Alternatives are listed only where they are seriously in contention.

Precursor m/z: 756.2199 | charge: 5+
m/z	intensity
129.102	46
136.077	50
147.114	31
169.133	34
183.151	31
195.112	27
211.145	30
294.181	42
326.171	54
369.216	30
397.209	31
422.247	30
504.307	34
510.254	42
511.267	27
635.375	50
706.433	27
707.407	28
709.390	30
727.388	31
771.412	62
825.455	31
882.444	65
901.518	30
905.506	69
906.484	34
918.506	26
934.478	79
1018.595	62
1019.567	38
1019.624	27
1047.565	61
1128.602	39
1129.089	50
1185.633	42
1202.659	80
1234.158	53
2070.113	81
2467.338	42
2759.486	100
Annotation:
129.10 y(1)-18
147.11 y(1)
294.18 int(PPV)
326.17 y(9)^3+
397.21 int(PLGE)
422.25 y(4)
635.38 int(PIDPVI)
709.39 b(7)
905.51 b(9)
1018.60 b(10)
1128.60 y(21)^2+
1185.63 y(11)-17
1202.66 y(11)
2070.11 y(19)
2759.49 y(26)
Best hit: AKPSPIDPVIPPVPLGEPPVGFRDVLLREGPDGFAK
P(correct): 90%
PTMs: none | Share of listed intensity explained: 44% | Bond coverage: 9 of 35 | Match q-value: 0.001

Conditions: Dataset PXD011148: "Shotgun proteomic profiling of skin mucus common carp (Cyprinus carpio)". The sample analysed here came from Cyprinus carpio. Recorded for this sample: material: skin mucus; treatment: Ichthyophthirius multifiliis exposure by cohabitation; time: 9 days post-exposure; group: exposed 9 days. Proteolysis was carried out with trypsin. Run on TripleTOF 5600.